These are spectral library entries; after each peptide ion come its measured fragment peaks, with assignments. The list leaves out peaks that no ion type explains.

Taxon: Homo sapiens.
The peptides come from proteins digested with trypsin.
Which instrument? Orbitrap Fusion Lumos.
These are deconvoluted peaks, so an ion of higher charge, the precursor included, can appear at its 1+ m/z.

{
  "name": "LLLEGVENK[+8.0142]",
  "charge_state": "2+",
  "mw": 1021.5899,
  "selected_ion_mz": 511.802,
  "ms2": [[137.117, 125, "y1-18"], [155.127, 16, "y1"], [199.181, 456, "a2"], [215.139, 41, "internal-LE-28"], [227.176, 308, "b2"], [243.134, 44, "internal-LE"], [269.171, 71, "y2"], [286.140, 45, "internal-EGV"], [340.260, 26, "b3"], [380.202, 94, "y3-18"], [554.303, 240, "y5"], [665.333, 44, "y6-18"], [683.346, 316, "y6"], [778.416, 11, "y7-18"], [779.410, 17, "y7-17"], [796.428, 999, "y7"], [909.513, 174, "y8"]]
}
ID confidence: 0.99